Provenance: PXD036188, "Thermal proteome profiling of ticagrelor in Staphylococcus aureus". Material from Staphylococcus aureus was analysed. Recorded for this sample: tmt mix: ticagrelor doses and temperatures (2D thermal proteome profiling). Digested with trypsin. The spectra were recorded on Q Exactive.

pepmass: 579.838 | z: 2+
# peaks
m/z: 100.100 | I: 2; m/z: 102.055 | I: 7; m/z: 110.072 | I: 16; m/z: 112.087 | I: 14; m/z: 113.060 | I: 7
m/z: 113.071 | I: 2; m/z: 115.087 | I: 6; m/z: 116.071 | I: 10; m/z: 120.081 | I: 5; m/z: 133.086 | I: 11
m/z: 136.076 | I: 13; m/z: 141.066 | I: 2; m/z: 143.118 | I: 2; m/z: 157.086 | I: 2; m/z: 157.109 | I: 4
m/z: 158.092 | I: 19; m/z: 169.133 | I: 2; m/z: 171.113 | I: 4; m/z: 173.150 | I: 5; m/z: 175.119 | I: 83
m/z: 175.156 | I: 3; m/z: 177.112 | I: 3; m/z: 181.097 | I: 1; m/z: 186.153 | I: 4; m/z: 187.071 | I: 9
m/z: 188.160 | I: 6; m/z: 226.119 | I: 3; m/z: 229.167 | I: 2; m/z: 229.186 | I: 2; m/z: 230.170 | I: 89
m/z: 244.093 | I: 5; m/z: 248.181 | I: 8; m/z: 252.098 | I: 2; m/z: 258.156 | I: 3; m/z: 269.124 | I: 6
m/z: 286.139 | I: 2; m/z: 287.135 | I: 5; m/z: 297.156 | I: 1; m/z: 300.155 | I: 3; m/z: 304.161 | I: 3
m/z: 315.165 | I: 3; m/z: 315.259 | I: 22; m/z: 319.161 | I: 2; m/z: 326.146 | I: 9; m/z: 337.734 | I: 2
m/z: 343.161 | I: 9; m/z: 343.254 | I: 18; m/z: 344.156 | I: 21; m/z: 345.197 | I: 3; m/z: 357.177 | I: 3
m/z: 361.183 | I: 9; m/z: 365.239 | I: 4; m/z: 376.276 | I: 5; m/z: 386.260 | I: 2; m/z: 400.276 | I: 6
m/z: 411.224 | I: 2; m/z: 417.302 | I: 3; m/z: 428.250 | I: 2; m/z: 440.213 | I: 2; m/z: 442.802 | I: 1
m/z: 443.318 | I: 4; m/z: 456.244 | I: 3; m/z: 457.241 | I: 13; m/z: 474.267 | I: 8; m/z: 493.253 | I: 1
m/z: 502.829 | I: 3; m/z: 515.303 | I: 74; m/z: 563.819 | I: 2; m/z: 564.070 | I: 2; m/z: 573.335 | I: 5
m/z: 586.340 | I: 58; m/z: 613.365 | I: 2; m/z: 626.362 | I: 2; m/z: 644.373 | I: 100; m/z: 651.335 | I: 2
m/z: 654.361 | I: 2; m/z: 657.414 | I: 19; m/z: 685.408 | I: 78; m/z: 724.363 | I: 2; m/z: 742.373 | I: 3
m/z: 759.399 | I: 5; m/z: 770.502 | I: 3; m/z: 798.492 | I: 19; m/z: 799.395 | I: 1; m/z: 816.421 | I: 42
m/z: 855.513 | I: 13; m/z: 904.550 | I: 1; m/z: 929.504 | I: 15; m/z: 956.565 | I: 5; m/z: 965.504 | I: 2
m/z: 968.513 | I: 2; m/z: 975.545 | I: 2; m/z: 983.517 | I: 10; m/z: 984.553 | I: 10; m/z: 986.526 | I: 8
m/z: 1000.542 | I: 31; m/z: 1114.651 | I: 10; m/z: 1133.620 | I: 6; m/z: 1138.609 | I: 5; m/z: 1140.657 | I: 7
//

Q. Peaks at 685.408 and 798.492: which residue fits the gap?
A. Observed 113.084, residue mass 113.084, matched to leucine or isoleucine (L/I).

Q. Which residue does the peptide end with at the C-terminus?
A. Residue: arginine (R).

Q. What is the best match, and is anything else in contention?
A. (tmt)-IGDAVIGER
Assignment confidence: 99%
Lower-ranked matches: -

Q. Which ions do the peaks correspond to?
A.
ion	m/z
y6	644.373
whole tag	230.170
y1	175.119
b5	685.408
b3	515.303
b4	586.340
y8	816.421
a1	315.259
y3-NH3	344.156
y1-NH3	158.092
a5	657.414
b6	798.492
b1	343.254
immonium R-NH3	112.087
b7	855.513
y4-NH3	457.241
b8	984.553
DA internal	187.071
y3	361.183
GDAV internal	343.161
y4	474.267
immonium E	102.055
b2	400.276
y7	759.399
y2-NH3	287.135
a8	956.565
y5	573.335
GDA internal	244.093
AV internal	171.113
y1-H2O	157.109
IGE internal	300.155
a6	770.502
y2	304.161
y7-NH3	742.373
DAV internal	286.139
y6-H2O	626.362
AV-CO internal	143.118
y8-NH3	799.395

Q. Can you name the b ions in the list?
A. b1, b2, b3, b4, b5, b6, b7 and b8.